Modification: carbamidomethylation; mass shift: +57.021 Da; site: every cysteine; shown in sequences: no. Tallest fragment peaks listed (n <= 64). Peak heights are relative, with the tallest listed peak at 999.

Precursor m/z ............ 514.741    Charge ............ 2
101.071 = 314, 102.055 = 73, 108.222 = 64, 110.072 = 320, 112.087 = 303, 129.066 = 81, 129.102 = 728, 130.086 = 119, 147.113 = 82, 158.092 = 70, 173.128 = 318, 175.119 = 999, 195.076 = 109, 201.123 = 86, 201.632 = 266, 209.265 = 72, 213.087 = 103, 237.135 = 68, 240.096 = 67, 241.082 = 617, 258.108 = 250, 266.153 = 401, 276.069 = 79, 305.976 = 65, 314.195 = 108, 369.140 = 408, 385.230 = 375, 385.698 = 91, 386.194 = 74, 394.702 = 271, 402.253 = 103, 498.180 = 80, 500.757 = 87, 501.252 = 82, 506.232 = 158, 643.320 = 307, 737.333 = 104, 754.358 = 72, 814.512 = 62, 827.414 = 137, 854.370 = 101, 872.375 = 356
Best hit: [Gln->pyro-Glu]-QEQEEARR
Conf.: high, 98%
Modifications: cyclisation to pyroglutamate on the N-terminus
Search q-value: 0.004
From protein: Src substrate cortactin (CTTN, Q14247)
Species: Homo sapiens
Neutral mass: 1027.467 Da
Stretches of unproven order: Q1-E2, A6-R7
Matched peaks: imm Q = 101.071, imm E = 102.055, imm R-NH3 = 112.087, y1-NH3 = 158.092, y1 = 175.119, a2 = 213.087, int EQ-H2O = 240.096, b2 = 241.082, int EQ = 258.108, y4^2 = 266.153, y2-NH3 = 314.195, b3 = 369.140, y3-NH3 = 385.230, y6-H2O^2 = 385.698, y6-NH3^2 = 386.194, y6^2 = 394.702, y3 = 402.253, b4 = 498.180, parent-NH3^2 = 506.232, y5-NH3 = 643.320, b7 = 854.370

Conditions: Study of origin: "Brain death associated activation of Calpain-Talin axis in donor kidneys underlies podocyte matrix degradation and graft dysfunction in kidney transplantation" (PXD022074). Biological source: Homo sapiens. The sample: run type: fraction series; material: kidney cortex biopsy, pooled; fraction: gel slice 10. The protease here was trypsin. The peptides were measured on Q Exactive HF.